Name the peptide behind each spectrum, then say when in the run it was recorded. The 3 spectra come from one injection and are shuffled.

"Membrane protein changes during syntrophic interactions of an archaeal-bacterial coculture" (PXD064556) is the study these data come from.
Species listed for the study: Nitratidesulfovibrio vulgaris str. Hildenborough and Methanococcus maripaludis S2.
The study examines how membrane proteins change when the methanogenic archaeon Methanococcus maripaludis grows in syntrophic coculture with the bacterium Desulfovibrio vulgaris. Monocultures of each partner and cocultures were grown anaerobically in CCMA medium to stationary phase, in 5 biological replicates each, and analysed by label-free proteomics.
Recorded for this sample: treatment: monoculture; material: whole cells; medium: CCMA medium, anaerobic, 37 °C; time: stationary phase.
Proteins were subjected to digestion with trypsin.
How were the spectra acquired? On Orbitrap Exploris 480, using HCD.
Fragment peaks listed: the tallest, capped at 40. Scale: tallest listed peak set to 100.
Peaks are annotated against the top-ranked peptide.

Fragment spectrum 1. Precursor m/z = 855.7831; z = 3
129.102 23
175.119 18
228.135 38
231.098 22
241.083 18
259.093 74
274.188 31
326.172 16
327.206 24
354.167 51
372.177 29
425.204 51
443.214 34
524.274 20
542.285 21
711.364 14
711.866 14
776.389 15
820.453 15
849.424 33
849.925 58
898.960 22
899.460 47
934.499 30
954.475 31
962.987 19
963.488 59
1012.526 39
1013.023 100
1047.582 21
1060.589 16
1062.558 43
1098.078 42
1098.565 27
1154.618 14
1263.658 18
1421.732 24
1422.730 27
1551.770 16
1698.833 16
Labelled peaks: {"175.119": "y1 +R", "274.188": "y2 +V", "820.453": "y7", "934.499": "y8 +N", "1047.582": "y9 +L", "1263.658": "y11 +SE", "1421.732": "y13 +GT", "711.364": "y13²⁺", "849.424": "y15²⁺ +FE", "898.960": "y16²⁺ +V", "962.987": "y17²⁺ +Q", "1012.526": "y18²⁺ +V", "259.093": "b2 +EE", "372.177": "b3 +I", "443.214": "b4 +A", "542.285": "b5 +V", "954.475": "y17-NH3²⁺", "241.083": "b2-H2O", "354.167": "b3-H2O", "425.204": "b4-H2O", "524.274": "b5-H2O", "231.098": "a2", "228.135": "int VQ", "327.206": "int VVQ", "711.866": "y13²⁺ iso1", "849.925": "y15²⁺ iso1", "899.460": "y16²⁺ iso1", "1422.730": "y13 iso1"}
Shortlist: {"EEIAVVQVFEGTSELNTSETKVR": "probable, 90%"}
Retention time: 35.1 min

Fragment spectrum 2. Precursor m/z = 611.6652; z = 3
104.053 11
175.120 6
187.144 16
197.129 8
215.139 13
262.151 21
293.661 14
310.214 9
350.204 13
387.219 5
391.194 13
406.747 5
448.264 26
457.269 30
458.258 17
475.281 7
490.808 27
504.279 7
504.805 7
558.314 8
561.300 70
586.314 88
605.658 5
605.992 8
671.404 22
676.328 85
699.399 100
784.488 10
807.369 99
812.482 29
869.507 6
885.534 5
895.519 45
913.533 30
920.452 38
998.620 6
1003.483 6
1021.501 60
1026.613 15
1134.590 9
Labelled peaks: {"175.120": "y1 +R", "262.151": "y2 +S", "391.194": "y3 +E", "504.279": "y4 +L", "561.300": "y5 +G", "676.328": "y6 +D", "807.369": "y7 +M", "920.452": "y8 +L", "1021.501": "y9 +T", "1134.590": "y10 +L", "387.219": "b3 +RMV", "458.258": "b4 +A", "586.314": "b5 +Q", "293.661": "b5²⁺", "699.399": "b6 +L", "350.204": "b6²⁺", "812.482": "b7 +L", "406.747": "b7²⁺", "913.533": "b8 +T", "457.269": "b8²⁺", "1026.613": "b9 +L", "1003.483": "y9-H2O", "895.519": "b8-H2O", "448.264": "b8-H2O²⁺", "504.805": "b9-H2O²⁺", "671.404": "a6", "784.488": "a7", "885.534": "a8", "998.620": "a9", "605.658": "prec-H2O³⁺", "605.992": "prec-NH3³⁺", "187.144": "int LT-CO", "197.129": "int LT-H2O", "215.139": "int LT", "104.053": "immonium M"}
Shortlist: {"RMVAQLLTLMDGLESR": "secure, 99%"}
Retention time: 42.3 min

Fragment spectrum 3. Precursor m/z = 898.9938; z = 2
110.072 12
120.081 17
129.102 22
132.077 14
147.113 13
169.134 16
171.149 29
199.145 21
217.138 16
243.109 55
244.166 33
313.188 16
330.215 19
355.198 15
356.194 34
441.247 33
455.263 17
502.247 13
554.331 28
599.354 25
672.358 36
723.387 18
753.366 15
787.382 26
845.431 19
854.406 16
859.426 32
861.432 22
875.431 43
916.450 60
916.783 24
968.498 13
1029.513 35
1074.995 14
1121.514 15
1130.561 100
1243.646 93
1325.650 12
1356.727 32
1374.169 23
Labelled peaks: {"147.113": "y1 +K", "244.166": "y2 +P", "502.247": "y4 +EE", "672.358": "y6 +GL", "787.382": "y7 +D", "1029.513": "y9 +EL", "1130.561": "y10 +T", "1243.646": "y11 +L", "1356.727": "y12 +L", "199.145": "b2 +VV", "313.188": "b3 +N", "441.247": "b4 +Q", "554.331": "b5 +L", "129.102": "y1-H2O", "355.198": "y3-H2O", "171.149": "a2", "243.109": "int NQ", "356.194": "int NQL", "455.263": "int VNQL"}
Shortlist: {"VVNQLLTELDGLEEPK": "secure, 99%"}
Retention time: 40.2 min